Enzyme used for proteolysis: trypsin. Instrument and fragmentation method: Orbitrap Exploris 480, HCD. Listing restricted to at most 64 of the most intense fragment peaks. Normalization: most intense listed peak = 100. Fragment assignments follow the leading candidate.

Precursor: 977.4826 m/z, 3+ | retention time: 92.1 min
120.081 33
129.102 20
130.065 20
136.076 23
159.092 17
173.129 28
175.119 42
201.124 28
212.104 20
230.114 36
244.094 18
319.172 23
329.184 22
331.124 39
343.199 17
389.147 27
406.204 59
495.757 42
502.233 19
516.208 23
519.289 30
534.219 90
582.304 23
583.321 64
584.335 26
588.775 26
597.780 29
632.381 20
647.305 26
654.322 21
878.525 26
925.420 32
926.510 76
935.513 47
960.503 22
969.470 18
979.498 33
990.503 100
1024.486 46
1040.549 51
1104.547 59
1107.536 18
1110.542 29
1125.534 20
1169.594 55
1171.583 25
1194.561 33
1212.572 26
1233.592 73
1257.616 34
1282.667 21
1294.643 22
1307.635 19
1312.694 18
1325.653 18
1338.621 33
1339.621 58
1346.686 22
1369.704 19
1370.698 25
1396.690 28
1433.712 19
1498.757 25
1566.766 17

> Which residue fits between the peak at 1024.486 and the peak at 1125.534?
It works out to 101.048, which fits threonine (T) (residue mass 101.048).

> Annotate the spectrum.
- 175.119: y1
- 319.172: y3
- 406.204: y4
- 519.289: y5
- 632.381: y6
- 990.503: y9
- 495.757: y9^2
- 1104.547: y10
- 1233.592: y11
- 1346.686: y12
- 1433.712: y13
- 925.420: b9
- 1024.486: b10
- 1125.534: b11
- 1212.572: b12
- 1325.653: b13
- 1396.690: b14
- 926.510: y9-64
- 1040.549: y10-64
- 1169.594: y11-64
- 1369.704: y13-64
- 1107.536: b11-18
- 1194.561: b12-18
- 597.780: b12-18^2
- 1307.635: b13-18
- 654.322: b13-18^2
- 1566.766: b16-18
- 159.092: immonium W
- 1370.698: y13-64 iso1

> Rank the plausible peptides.
GTLEGHSGWVTSLATSIENPNM(ox)LLSGSR (99%)

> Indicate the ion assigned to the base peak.
Ion: y9. m/z: 990.503. Corresponds to the last 9 residues (PNMLLSGSR), charge 1+.

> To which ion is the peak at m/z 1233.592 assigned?
m/z 1233.592 = y11; the last 11 residues (ENPNMLLSGSR), charge 1+.

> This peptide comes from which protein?
Cross-pathway control WD-repeat protein cpc2 (cpc2, A0ABP0B721, Sporothrix eucalyptigena), residues 9 to 36; number of other genes with the same peptide: 1.